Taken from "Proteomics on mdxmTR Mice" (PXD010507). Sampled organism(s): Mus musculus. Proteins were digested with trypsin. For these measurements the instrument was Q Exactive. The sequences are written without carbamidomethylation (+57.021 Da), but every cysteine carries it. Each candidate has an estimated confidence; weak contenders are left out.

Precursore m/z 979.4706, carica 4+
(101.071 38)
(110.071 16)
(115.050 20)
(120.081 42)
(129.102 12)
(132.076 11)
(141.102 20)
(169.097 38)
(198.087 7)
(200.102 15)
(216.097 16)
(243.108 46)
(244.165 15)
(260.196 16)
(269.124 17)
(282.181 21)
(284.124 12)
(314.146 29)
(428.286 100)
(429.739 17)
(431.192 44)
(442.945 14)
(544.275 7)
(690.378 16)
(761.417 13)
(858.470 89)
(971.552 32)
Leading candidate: GGQAQATQGYLEDEHAGAHAEEAFFNTILPAFDPALK (0.90)
Theoretical neutral mass: 3913.8547 Da
Error: -0.4 ppm
Intensity explained: 91%
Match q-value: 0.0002
Source protein: C->U-editing enzyme APOBEC-2 (Apobec2, Q9WV35)
Protein's organism: Mus musculus
Peak assignments:
428.286	y4
858.470	y8
243.108	b3
431.192	internal PAFD
120.081	F immonium
101.071	Q immonium
169.097	internal PA
971.552	y9
314.146	b4
282.181	internal LPA
141.102	internal PA-CO
115.050	b2
429.739	y8 2+
110.071	H immonium
690.378	y6
216.097	internal NT
260.196	y2
200.102	internal QA
761.417	y7
284.124	internal DPA
129.102	y1-H2O
198.087	internal NT-H2O